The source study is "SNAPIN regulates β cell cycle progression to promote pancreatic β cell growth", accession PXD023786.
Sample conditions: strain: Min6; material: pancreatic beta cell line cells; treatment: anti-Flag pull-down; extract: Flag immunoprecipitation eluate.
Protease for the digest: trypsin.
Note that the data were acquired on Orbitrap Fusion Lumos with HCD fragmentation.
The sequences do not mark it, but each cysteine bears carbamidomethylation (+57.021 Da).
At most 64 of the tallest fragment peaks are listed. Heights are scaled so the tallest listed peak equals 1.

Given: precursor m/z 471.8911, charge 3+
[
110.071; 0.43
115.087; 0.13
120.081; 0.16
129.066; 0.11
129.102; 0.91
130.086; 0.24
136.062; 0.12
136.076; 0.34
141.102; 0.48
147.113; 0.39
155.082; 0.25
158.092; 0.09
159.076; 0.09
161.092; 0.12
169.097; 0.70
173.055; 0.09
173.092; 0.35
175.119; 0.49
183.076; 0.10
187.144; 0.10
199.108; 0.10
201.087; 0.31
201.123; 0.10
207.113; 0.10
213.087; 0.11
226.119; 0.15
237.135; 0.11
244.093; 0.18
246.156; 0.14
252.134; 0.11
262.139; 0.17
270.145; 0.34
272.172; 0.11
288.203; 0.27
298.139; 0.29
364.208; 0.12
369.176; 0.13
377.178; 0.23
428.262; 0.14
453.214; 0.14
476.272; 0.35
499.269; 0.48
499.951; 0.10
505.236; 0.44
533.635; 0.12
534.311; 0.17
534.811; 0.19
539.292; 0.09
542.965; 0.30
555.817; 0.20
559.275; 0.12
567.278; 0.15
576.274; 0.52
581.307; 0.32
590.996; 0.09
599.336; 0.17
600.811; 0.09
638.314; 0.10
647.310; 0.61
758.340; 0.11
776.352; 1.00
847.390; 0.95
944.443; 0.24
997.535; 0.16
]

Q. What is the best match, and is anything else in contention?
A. AEPATPAEAAQSDR
Estimated confidence: 0.99

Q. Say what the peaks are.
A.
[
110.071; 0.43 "none"
115.087; 0.13 "none"
120.081; 0.16 "none"
129.066; 0.11 "none"
129.102; 0.91 "none"
130.086; 0.24 "none"
136.062; 0.12 "none"
136.076; 0.34 "none"
141.102; 0.48 "internal-PA-CO"
147.113; 0.39 "none"
155.082; 0.25 "none"
158.092; 0.09 "y1-NH3"
159.076; 0.09 "none"
161.092; 0.12 "none"
169.097; 0.70 "internal-PA"
173.055; 0.09 "none"
173.092; 0.35 "a2"
175.119; 0.49 "y1"
183.076; 0.10 "b2-H2O"
187.144; 0.10 "none"
199.108; 0.10 "internal-TP"
201.087; 0.31 "b2"
201.123; 0.10 "none"
207.113; 0.10 "none"
213.087; 0.11 "none"
226.119; 0.15 "none"
237.135; 0.11 "none"
244.093; 0.18 "none"
246.156; 0.14 "none"
252.134; 0.11 "none"
262.139; 0.17 "none"
270.145; 0.34 "a3"
272.172; 0.11 "none"
288.203; 0.27 "none"
298.139; 0.29 "b3"
364.208; 0.12 "none"
369.176; 0.13 "b4"
377.178; 0.23 "y3"
428.262; 0.14 "none"
453.214; 0.14 "none"
476.272; 0.35 "none"
499.269; 0.48 "none"
499.951; 0.10 "none"
505.236; 0.44 "y4"
533.635; 0.12 "none"
534.311; 0.17 "none"
534.811; 0.19 "none"
539.292; 0.09 "none"
542.965; 0.30 "none"
555.817; 0.20 "none"
559.275; 0.12 "none"
567.278; 0.15 "b6"
576.274; 0.52 "y5"
581.307; 0.32 "none"
590.996; 0.09 "none"
599.336; 0.17 "none"
600.811; 0.09 "none"
638.314; 0.10 "b7"
647.310; 0.61 "y6"
758.340; 0.11 "y7-H2O"
776.352; 1.00 "y7"
847.390; 0.95 "y8"
944.443; 0.24 "y9"
997.535; 0.16 "none"
]